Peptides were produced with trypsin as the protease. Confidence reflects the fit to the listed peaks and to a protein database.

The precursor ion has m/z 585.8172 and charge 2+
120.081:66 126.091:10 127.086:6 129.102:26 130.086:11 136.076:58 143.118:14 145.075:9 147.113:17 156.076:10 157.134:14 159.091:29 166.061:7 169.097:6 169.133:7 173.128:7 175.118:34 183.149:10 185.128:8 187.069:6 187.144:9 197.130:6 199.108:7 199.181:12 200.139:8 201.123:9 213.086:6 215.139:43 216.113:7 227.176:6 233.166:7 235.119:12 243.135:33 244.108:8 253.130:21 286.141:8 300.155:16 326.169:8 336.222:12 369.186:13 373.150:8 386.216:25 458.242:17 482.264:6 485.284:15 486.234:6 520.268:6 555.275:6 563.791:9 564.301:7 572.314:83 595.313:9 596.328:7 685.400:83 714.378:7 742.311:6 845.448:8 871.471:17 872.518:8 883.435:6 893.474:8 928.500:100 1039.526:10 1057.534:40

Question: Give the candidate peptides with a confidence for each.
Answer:
* IEGWLSVPNR 99%

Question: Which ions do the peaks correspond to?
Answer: 175.118 [y1] | 386.216 [y3] | 485.284 [y4] | 572.314 [y5] | 685.400 [y6] | 871.471 [y7] | 928.500 [y8] | 1057.534 [y9] | 243.135 [b2] | 300.155 [b3] | 486.234 [b4] | 369.186 [y3-NH3] | 1039.526 [y9-H2O] | 520.268 [y9-H2O 2+] | 215.139 [a2] | 458.242 [a4] | 169.133 [int VP-CO] | 173.128 [int LS-CO] | 187.069 [int EG] | 197.130 [int VP] | 201.123 [int LS] | 216.113 [int GW-CO] | 244.108 [int GW] | 373.150 [int EGW] | 159.091 [immonium W]